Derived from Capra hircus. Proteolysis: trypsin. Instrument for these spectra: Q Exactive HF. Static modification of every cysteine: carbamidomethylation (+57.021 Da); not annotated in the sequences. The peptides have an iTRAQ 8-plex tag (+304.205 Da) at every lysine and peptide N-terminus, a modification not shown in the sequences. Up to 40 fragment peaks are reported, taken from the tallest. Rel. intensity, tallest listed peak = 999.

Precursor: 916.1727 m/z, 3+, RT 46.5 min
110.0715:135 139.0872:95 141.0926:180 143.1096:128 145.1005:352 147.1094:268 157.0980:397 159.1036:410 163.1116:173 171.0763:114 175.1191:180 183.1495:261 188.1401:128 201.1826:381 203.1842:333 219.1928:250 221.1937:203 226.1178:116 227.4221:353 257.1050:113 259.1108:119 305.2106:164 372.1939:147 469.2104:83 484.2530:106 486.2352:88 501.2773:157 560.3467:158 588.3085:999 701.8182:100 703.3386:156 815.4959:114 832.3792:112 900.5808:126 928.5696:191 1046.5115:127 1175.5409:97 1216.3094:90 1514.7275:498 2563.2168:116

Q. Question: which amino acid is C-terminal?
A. Arginine, i.e. R.

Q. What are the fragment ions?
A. 175.1191 = y1 +R, 501.2773 = y4 +PQT, 588.3085 = y5 +S, 703.3386 = y6 +D, 832.3792 = y7 +E, 1046.5115 = y9 +TL, 1175.5409 = y10 +E, 1514.7275 = y13 +PIE, 560.3467 = b5(2+), 484.2530 = y4-NH3, 305.2106 = intact tag

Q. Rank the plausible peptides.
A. PGIDKLPIEETLEDSPQTR
Chance of being right: 0.99